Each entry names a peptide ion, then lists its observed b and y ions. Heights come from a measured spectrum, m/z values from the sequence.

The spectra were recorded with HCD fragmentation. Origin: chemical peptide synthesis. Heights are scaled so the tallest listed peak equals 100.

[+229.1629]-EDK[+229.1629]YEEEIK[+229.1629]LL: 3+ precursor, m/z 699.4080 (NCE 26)
359.213 10 b(1)
416.252 16 b(3)^2
474.240 60 b(2)
497.784 19 b(4)^2
562.305 63 b(5)^2
602.444 24 y(3)
626.827 47 b(6)^2
691.348 66 b(7)^2
715.528 23 y(4)
747.890 40 b(8)^2
811.992 100 y(9)^2
844.570 19 y(5)
869.506 26 y(10)^2
973.613 23 y(6)
1102.656 6 y(7)
1265.719 6 y(8)

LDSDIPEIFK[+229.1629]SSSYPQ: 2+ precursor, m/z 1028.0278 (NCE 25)
147.076 5 y(1)
229.118 3 b(2)
244.129 100 y(2)
316.150 4 b(3)
407.193 10 y(3)
431.177 29 b(4)
544.261 18 b(5)
668.289 2 y(6)
756.401 18 y(11)^2
770.357 3 b(7)
883.441 3 b(8)
906.467 2 b(14)^2
1025.547 6 y(7)
1030.509 1 b(9)
1172.615 11 y(8)
1285.699 3 y(9)
1387.767 3 b(10)
1414.742 1 y(10)
1511.794 14 y(11)
1648.863 1 b(13)
1811.927 3 b(14)

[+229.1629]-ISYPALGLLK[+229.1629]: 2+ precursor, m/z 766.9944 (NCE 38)
343.254 58 b(1)
376.276 60 y(1)
430.286 80 b(2)
470.823 4 y(7)^2
489.360 33 y(2)
593.350 64 b(3)
602.444 10 y(3)
659.465 52 y(4)
690.402 6 b(4)
761.440 24 b(5)
772.549 22 y(5)
843.586 11 y(6)
874.524 14 b(6)
931.545 20 b(7)
940.639 100 y(7)
1044.629 15 b(8)
1103.703 17 y(8)
1157.713 11 b(9)
1190.735 33 y(9)